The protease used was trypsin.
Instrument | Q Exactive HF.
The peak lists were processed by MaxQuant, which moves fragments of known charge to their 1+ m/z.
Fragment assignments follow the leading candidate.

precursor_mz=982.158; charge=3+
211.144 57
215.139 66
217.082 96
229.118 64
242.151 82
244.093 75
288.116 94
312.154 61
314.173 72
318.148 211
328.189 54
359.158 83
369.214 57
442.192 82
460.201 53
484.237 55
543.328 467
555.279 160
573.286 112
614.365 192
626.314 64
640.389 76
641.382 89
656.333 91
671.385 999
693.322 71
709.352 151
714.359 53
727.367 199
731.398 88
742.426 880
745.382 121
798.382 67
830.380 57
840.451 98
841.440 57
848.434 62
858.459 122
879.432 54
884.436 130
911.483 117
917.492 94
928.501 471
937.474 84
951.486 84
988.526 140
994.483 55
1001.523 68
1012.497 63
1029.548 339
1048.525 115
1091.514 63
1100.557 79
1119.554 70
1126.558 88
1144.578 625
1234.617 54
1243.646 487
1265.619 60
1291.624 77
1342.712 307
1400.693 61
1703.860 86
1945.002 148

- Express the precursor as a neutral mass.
  2943.452 Da, from (m/z − 1.00728) × 3.

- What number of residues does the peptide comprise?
  29 residues in total.

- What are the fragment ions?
  543.328,y5
614.365,y6 +A
671.385,y7 +G
742.426,y8 +A
928.501,y9 +W
1029.548,y10 +T
1144.578,y11 +D
1243.646,y12 +V
1342.712,y13 +V
1100.557,y21²⁺
217.082,b2 +TD
288.116,b3 +A
359.158,b4 +A
460.201,b5 +T
573.286,b6 +L
745.382,b8 +TA
858.459,b9 +L
1126.558,y11-H2O
1234.617,y24-NH3²⁺
442.192,b5-H2O
555.279,b6-H2O
656.333,b7-H2O
727.367,b8-H2O
840.451,b9-H2O
911.483,b10-H2O
215.139,int TL
244.093,int ADG
314.173,int DVV
369.214,int PTAV

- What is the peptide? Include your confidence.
  1. TDAATLTALADGTWDVVVDTWAGAPTAVR (0.99)

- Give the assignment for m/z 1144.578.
  The ion y11 accounts for m/z 1144.578: the last 11 residues (DTWAGAPTAVR), charge 1+.

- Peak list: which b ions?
  b2, b3, b4, b5, b6, b8 and b9.